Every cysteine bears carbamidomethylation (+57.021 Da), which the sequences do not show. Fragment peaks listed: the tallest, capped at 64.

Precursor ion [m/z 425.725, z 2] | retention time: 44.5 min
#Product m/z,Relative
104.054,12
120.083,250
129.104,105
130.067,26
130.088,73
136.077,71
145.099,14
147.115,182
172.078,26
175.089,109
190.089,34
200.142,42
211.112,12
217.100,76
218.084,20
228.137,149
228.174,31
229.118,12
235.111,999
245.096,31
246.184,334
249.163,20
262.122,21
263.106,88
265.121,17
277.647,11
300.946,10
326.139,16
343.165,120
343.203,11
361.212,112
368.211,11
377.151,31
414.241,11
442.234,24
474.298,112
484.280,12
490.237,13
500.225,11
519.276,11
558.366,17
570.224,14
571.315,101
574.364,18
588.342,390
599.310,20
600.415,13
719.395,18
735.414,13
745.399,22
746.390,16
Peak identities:
  120.083 immonium F
  129.104 y1-H2O
  130.088 y1-NH3
  147.115 y1
  200.142 int. NL-CO
  228.137 int. NL
  228.174 y2-H2O
  235.111 a2
  245.096 b2-H2O
  246.184 y2
  262.122 int. FN
  263.106 b2
  343.165 int. NLD
  343.203 y3-H2O
  361.212 y3
  368.211 y6++
  377.151 b3
  442.234 int. NLDV
  474.298 y4
  490.237 b4
  571.315 y5-NH3
  588.342 y5
  735.414 y6
Top hit: DFNLDVK
Confidence: secure, 99%
Theoretical neutral mass: 849.4232 Da
Share of listed intensity explained: 83%
Bonds covered: 6 of 6
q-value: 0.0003
Precursor neutral mass: 849.435 Da

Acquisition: The sample: material: bacterial cells; medium: meat simulation medium; time: exponential growth phase. Proteins were proteolysed with trypsin. Which instrument and fragmentation? Q Exactive HF-X and HCD.